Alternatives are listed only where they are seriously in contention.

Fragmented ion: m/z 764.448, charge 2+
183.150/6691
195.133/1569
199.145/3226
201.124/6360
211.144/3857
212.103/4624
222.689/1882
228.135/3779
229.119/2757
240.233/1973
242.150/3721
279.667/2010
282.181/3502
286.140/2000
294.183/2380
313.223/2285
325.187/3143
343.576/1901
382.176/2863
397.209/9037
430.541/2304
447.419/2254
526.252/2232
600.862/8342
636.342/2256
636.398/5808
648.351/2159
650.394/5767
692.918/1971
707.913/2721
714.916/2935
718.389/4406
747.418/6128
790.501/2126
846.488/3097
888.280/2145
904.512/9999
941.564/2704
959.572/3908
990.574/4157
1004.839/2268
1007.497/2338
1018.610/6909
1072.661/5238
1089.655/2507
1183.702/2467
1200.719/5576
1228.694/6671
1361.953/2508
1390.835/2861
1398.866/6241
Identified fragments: 1398.866 is y13 | 718.389 is b7 | 846.488 is b8 | 959.572 is b9 | 1072.661 is b10 | 941.564 is b9-H2O
Candidate peptides:
- EILAYGAKLLPPSR (prob. 0.90)
Chemical formula: C71H118N18O19
Theoretical neutral mass: 1526.8821 Da
Share of listed intensity explained: 13%
Protein match: Pre-mRNA-splicing factor SYF1 (SYF1, Q04048)
Protein's organism: Saccharomyces cerevisiae
Stretches of unproven order: I2-A7, P11-R14

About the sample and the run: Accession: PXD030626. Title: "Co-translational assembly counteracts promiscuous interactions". Species: Saccharomyces cerevisiae. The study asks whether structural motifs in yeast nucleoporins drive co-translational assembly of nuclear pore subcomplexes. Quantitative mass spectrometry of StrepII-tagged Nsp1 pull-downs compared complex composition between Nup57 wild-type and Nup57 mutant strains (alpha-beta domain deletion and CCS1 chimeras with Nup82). Peptides were generated by digestion with trypsin. Run on Orbitrap Fusion Lumos. Fragment peaks have been charge-reduced to 1+ wherever their charge could be determined.